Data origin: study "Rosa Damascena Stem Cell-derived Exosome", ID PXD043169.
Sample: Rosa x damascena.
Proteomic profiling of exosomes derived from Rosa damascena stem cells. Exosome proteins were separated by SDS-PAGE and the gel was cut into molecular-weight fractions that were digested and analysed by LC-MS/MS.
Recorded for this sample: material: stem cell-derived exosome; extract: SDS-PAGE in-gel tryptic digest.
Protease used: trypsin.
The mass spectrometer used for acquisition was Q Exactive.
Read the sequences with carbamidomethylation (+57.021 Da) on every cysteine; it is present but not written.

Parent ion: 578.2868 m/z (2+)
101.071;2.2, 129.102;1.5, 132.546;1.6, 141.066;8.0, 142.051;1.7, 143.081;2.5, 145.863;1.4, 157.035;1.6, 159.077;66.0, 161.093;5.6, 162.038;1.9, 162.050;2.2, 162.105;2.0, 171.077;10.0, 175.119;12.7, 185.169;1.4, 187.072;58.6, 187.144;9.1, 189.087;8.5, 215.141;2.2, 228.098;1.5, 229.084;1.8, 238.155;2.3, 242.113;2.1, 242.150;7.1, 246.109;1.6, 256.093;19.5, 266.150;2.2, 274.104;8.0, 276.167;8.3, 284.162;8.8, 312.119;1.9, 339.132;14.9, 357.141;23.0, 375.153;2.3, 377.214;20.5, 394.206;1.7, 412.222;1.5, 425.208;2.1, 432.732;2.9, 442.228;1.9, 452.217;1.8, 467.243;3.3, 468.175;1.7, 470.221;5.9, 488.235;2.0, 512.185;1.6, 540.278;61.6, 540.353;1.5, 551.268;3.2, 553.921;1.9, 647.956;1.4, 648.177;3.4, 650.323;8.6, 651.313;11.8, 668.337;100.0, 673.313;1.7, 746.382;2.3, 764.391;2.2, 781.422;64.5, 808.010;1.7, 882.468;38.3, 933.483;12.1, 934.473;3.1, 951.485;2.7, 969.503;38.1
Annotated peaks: 101.07 [immonium Q] | 159.08 [a2] | 161.09 [int(ST-CO)] | 171.08 [int(ST-H2O)] | 175.12 [y1] | 187.07 [b2] | 187.14 [int(TL-CO)] | 189.09 [int(ST)] | 215.14 [int(TL)] | 242.15 [int(LQ)] | 246.11 [a3] | 256.09 [b3-H2O] | 274.10 [b3] | 276.17 [y2] | 357.14 [b4-H2O] | 375.15 [b4] | 377.21 [y3] | 432.73 [y7-H2O++] | 470.22 [b5-H2O] | 488.24 [b5] | 540.28 [y4] | 650.32 [y5-H2O] | 651.31 [y5-NH3] | 668.34 [y5] | 764.39 [y6-NH3] | 781.42 [y6] | 882.47 [y7] | 951.49 [y8-H2O] | 969.50 [y8]
Potential peptides:
- DASTLQYTTR: 99%
Mods: none
Chemical formula: C48H78N14O19
Precursor error: +2.0 ppm
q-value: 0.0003